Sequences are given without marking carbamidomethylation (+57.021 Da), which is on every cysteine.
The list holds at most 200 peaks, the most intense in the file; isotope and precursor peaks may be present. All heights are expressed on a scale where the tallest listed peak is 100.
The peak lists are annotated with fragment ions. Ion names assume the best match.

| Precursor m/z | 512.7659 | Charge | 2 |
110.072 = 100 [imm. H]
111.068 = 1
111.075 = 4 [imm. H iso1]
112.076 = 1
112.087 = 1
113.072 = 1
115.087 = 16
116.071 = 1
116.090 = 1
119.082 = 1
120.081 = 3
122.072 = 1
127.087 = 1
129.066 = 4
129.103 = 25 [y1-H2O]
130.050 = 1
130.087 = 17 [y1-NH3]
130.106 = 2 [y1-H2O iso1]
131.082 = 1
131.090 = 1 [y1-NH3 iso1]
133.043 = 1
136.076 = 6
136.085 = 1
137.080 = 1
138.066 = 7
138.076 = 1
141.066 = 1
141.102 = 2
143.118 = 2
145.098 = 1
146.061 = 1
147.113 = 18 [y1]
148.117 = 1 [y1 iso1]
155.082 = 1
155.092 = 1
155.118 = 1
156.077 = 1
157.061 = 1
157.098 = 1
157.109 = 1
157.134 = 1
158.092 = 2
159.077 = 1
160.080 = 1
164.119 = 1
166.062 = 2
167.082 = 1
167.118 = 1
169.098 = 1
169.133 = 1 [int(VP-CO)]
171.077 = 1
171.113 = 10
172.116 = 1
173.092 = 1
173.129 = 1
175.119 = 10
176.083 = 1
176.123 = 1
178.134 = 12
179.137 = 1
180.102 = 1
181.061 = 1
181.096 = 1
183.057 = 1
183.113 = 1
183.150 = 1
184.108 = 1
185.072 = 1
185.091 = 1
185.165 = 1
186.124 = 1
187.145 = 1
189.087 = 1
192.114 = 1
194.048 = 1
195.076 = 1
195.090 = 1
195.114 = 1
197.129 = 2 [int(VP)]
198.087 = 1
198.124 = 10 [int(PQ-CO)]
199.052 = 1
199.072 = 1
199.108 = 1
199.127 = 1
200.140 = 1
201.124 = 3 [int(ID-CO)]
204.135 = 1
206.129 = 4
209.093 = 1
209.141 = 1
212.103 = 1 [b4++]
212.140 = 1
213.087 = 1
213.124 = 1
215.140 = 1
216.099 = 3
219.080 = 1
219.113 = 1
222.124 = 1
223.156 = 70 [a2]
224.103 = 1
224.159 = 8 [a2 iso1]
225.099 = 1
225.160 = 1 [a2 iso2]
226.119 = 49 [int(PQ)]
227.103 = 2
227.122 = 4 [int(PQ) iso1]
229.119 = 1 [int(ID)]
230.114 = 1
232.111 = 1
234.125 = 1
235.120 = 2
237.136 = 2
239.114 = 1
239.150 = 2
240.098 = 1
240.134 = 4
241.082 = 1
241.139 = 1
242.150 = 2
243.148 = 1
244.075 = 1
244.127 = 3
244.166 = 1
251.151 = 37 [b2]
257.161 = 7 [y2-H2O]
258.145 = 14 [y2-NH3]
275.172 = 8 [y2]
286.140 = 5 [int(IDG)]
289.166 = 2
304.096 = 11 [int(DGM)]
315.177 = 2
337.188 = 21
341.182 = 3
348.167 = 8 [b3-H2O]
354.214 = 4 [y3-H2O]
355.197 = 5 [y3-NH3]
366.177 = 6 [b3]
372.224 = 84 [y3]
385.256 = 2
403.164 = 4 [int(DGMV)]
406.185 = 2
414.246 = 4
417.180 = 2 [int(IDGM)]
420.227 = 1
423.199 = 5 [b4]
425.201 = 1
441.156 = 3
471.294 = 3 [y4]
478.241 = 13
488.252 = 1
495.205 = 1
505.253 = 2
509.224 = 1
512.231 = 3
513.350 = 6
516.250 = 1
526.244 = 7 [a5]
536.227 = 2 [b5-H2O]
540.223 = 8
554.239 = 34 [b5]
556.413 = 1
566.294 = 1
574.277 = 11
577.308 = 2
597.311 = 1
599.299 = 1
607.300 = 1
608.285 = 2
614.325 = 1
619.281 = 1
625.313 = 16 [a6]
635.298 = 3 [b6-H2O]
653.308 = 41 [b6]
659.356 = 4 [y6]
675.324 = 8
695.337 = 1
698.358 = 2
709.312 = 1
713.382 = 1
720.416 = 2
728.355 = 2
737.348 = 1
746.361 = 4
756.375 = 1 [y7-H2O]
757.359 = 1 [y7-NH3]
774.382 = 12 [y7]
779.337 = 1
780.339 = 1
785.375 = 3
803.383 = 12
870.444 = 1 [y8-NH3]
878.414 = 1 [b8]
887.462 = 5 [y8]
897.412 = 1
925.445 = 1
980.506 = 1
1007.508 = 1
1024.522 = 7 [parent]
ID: HIDGMVPQK, very strong, 99%
Chemical formula: C44H73N13O13S
Theoretical neutral mass: 1023.5172 Da
Share of listed intensity explained: 69%
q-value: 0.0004
Order not shown by the fragments: none

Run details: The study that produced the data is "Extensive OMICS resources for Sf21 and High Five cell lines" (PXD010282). The study covers Spodoptera frugiperda and Trichoplusia ni. Conditions of this sample: strain: Sf21; material: cells; extract: tryptic peptides, high pH reversed-phase prefractionated; method: MaxQuant Andromeda peak list, HCD FTMS. Proteolysis: trypsin. Fragments with a clear isotope pattern were recalculated as singly charged ions.